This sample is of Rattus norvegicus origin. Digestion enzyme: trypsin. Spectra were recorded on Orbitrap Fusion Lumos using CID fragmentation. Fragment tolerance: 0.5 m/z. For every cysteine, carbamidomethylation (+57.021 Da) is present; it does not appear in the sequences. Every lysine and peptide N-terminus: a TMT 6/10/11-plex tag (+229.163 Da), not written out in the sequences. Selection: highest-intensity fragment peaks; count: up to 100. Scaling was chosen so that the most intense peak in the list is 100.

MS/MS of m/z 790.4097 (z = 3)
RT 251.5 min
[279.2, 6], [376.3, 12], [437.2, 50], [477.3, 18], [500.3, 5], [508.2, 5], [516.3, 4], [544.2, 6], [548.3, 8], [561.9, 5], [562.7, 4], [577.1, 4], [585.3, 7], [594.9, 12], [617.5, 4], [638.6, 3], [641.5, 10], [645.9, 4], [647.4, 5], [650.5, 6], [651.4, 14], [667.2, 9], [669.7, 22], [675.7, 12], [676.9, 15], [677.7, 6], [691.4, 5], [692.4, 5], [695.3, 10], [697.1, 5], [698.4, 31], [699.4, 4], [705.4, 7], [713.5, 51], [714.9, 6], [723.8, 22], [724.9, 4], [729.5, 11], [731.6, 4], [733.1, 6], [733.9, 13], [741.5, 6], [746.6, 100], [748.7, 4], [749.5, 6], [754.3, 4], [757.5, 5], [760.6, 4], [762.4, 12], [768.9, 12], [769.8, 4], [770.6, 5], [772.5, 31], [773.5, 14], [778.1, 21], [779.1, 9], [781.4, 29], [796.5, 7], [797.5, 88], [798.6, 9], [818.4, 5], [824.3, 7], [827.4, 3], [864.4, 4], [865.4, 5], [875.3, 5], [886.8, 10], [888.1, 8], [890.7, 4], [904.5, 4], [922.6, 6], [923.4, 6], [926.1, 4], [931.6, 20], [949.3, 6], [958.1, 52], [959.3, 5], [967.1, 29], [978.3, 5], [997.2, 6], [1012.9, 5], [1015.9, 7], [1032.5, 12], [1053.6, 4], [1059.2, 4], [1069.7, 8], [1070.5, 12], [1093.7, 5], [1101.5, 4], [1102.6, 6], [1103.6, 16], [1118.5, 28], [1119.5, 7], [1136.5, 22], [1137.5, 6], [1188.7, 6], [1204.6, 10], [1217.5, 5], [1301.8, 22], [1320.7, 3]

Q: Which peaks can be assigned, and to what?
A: [(437.2, "y4"), (508.2, "y5"), (824.3, "y8"), (923.4, "y9"), (1070.5, "y10"), (1217.5, "y11"), (585.3, "b3"), (698.4, "b4"), (797.5, "b5"), (723.8, "b11++"), (888.1, "b14++"), (931.6, "b15++"), (967.1, "b16++"), (641.5, "b10-H2O++"), (958.1, "b16-H2O++"), (699.4, "b4 M+1"), (798.6, "b5 M+1")]

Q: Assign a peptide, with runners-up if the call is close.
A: EILLVPGNSFFVDNSAPSSF (prob. 99%)

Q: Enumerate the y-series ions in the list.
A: y4, y5, y8, y9, y10 and y11.

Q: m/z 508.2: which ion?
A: For m/z 508.2, the assignment is y5: the last 5 residues (APSSF), charge 1+.

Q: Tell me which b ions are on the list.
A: b3, b4, b5, b11, b14, b15 and b16.

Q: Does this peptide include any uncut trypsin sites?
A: Zero missed sites.